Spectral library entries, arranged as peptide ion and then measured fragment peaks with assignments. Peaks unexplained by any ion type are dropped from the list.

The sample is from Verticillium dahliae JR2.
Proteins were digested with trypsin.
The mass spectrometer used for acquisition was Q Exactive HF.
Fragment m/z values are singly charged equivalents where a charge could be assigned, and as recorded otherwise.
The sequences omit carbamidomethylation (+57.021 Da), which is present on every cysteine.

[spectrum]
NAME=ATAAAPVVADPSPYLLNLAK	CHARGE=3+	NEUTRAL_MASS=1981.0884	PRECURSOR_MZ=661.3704
• [141.10,3] <AP-CO internal>
• [143.08,3] <AA internal>
• [143.12,4] <VA-CO internal>
• [145.10,13] <a2>
• [147.11,4] <y1>
• [155.08,18] <b2-H2O>
• [157.10,14] <PS-CO internal>
• [167.08,3] <PS-H2O internal>
• [169.10,8] <AP internal>
• [169.13,33] <PV-CO internal>
• [171.11,8] <VA internal>
• [173.09,14] <b2>
• [185.09,16] <PS internal>
• [197.13,42] <PV internal>
• [201.12,8] <y2-NH3>
• [214.12,5] <AAA internal>
• [218.15,5] <y2>
• [226.12,38] <b3-H2O>
• [228.14,10] <LN internal>
• [233.13,23] <PY-CO internal>
• [244.13,19] <b3>
• [261.12,19] <PY internal>
• [268.17,17] <APV internal>
• [286.14,4] <VAD internal>
• [296.20,25] <PVV internal>
• [297.16,17] <b4-H2O>
• [315.17,28] <b4>
• [331.23,4] <y3>
• [341.22,9] <LLN internal>
• [358.21,3] <a5>
• [367.24,20] <APVV internal>
• [368.19,16] <b5-H2O>
• [374.21,12] <PYL internal>
• [386.20,13] <b5>
• [445.28,22] <y4>
• [482.26,50] <PVVAD internal>
• [487.29,4] <PYLL internal>
• [558.36,22] <y5>
• [564.32,5] <b7-H2O>
• [582.33,16] <b7>
• [601.34,10] <PYLLN internal>
• [671.45,26] <y6>
• [681.40,4] <b8>
• [714.42,7] <PYLLNL internal>
• [834.51,20] <y7>
• [914.54,4] <y8-NH3>
• [931.56,100] <y8>
• [1018.59,8] <y9>
• [1115.65,64] <y10>
• [1230.67,8] <y11>
• [1301.69,10] <y12>
Reliability: very high, 99%

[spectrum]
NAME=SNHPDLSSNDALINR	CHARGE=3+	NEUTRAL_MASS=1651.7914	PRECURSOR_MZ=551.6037
• [157.13,10] <AL-CO internal>
• [158.09,5] <y1-NH3>
• [173.13,3] <LS-CO internal>
• [175.12,33] <y1>
• [184.07,3] <b2-H2O>
• [185.13,3] <AL internal>
• [201.12,9] <LS internal>
• [202.08,8] <b2>
• [213.09,5] <PD internal>
• [230.08,5] <ND internal>
• [235.12,4] <HP internal>
• [272.14,21] <y2-NH3>
• [289.16,25] <y2>
• [317.11,4] <SND internal>
• [321.13,12] <b3-H2O>
• [339.14,22] <b3>
• [385.22,3] <y3-NH3>
• [402.25,100] <y3>
• [515.33,77] <y4>
• [586.37,39] <y5>
• [636.31,4] <a6>
• [664.31,26] <b6>
• [701.39,27] <y6>
• [733.32,13] <b7-H2O>
• [751.35,13] <b7>
• [815.44,4] <y7>
• [1067.43,5] <b10>
• [1121.45,4] <b11-NH3>
Reliability: very high, 99%

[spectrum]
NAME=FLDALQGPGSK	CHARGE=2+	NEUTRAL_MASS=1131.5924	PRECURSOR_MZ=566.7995
• [84.04,7] <immonium Q-NH3>
• [84.08,14] <immonium K-NH3>
• [86.10,60] <immonium L/I>
• [101.07,3] <immonium Q>
• [120.08,100] <immonium F>
• [129.10,21] <y1-H2O>
• [130.09,3] <y1-NH3>
• [147.11,5] <y1>
• [201.12,4] <LD-CO internal>
• [229.12,3] <LD internal>
• [233.17,62] <a2>
• [261.16,11] <b2>
• [299.13,3] <GPGS internal>
• [300.15,9] <LDA internal>
• [376.19,11] <b3>
• [388.22,18] <y4>
• [445.24,29] <y5>
• [447.22,3] <b4>
• [555.29,3] <y6-H2O>
• [556.28,13] <y6-NH3>
• [573.30,13] <y6>
• [686.38,9] <y7>
• [757.42,11] <y8>
• [872.45,52] <y9>
• [985.52,4] <y10>
Reliability: high, 90%

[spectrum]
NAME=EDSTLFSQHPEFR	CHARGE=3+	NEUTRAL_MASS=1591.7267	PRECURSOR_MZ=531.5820
• [110.07,23] <immonium H>
• [120.08,68] <immonium F>
• [158.09,18] <y1-NH3>
• [175.12,22] <y1>
• [187.14,23] <TL-CO internal>
• [207.11,18] <FS-CO internal>
• [215.14,8] <TL internal>
• [216.10,4] <SQ internal>
• [217.08,7] <a2>
• [227.07,14] <b2-H2O>
• [233.17,4] <LF-CO internal>
• [235.11,3] <FS internal>
• [261.16,3] <LF internal>
• [322.19,26] <y2>
• [353.16,4] <SQH internal>
• [415.15,8] <b4-H2O>
• [548.28,100] <y4>
• [580.79,3] <y9++>
• [685.34,40] <y5>
• [813.39,7] <y6>
• [900.43,38] <y7>
• [1047.50,31] <y8>
Reliability: very high, 99%